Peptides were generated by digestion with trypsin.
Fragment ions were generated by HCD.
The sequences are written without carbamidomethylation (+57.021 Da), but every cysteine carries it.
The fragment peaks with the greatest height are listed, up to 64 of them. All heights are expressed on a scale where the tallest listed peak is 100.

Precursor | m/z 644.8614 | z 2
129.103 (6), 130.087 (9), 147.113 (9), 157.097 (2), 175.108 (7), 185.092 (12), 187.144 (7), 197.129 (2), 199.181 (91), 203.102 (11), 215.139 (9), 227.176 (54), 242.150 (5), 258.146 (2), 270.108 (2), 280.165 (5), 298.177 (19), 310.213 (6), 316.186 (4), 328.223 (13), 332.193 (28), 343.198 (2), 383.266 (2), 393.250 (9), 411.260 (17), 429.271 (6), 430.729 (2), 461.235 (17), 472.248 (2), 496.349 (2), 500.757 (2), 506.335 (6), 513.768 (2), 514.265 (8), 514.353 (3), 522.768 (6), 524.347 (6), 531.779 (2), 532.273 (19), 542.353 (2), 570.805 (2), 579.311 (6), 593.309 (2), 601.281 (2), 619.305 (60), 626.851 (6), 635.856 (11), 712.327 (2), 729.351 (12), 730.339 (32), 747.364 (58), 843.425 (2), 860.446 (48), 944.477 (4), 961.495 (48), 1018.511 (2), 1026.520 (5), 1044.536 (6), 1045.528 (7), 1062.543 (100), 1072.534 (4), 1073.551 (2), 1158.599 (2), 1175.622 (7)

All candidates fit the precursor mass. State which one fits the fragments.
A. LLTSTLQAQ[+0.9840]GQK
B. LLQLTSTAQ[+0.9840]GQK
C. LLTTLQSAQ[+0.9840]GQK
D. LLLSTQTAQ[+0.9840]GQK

Best fit: C

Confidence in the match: 0.98
Labelled peaks: 147.113 y1+; 332.193 y3+; 461.235 y4+; 532.273 y5+; 619.305 y6+; 747.364 y7+; 860.446 y8+; 430.729 y8++; 961.495 y9+; 1062.543 y10+; 531.779 y10++; 1175.622 y11+; 227.176 b2+; 328.223 b3+; 429.271 b4+; 542.353 b5+; 129.103 y1-H2O+; 130.087 y1-NH3+; 258.146 y2-NH3+; 729.351 y7-H2O+; 730.339 y7-NH3+; 843.425 y8-NH3+; 944.477 y9-NH3+; 472.248 y9-H2O++; 1044.536 y10-H2O+; 522.768 y10-H2O++; 1158.599 y11-NH3+; 579.311 y11-H2O++; 310.213 b3-H2O+; 411.260 b4-H2O+; 524.347 b5-H2O+; 199.181 a2+; 635.856 parent-H2O++; 175.108 int. TT-CO; 185.092 int. TT-H2O; 187.144 int. LT-CO; 197.129 int. LT-H2O; 203.102 int. TT; 215.139 int. LT; 242.150 int. LQ; 298.177 int. LTT-H2O; 316.186 int. LTT; 343.198 int. TLQ